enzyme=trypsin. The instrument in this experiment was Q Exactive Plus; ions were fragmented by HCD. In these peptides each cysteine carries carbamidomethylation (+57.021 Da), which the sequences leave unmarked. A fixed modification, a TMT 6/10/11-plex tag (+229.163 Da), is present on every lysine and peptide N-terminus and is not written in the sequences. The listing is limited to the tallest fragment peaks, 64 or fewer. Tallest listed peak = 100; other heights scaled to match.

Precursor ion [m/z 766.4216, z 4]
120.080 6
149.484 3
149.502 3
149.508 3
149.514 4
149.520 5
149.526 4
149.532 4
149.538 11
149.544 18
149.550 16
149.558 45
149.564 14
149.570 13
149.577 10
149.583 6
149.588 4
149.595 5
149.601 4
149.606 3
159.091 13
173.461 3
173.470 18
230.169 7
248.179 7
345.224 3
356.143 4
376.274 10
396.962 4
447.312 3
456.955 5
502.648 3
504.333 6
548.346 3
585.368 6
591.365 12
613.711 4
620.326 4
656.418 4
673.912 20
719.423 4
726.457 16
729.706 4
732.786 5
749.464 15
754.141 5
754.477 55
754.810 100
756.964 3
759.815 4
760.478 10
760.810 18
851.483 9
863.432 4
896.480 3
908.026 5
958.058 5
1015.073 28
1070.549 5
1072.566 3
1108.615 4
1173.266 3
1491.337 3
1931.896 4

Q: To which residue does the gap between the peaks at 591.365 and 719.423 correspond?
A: The match is glutamine (Q): gap 128.058, residue mass 128.059.

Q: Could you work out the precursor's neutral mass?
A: 3061.657 Da. Working: subtract the proton mass 1.00728 from the m/z, then multiply by 4.

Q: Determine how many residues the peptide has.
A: Residue count: 19.

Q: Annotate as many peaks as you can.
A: [(1015.073, "b(13)^2+"), (673.912, "b(7)^2+"), (159.091, "imm W"), (591.365, "y(3)"), (376.274, "y(1)"), (851.483, "b(10)^2+"), (230.169, "cleaved tag"), (504.333, "y(2)"), (120.080, "imm F"), (908.026, "b(11)^2+"), (656.418, "b(4)"), (719.423, "y(4)")]

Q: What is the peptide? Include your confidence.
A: EIALWFKPEELVDWEQSQK (99%)

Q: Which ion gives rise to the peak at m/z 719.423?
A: That's y(4) at m/z 719.423, in other words the last 4 residues (QSQK), charge 1+.

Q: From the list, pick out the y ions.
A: y1, y2, y3 and y4.

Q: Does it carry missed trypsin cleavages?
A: Zero.

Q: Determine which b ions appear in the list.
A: b4, b7, b10, b11 and b13.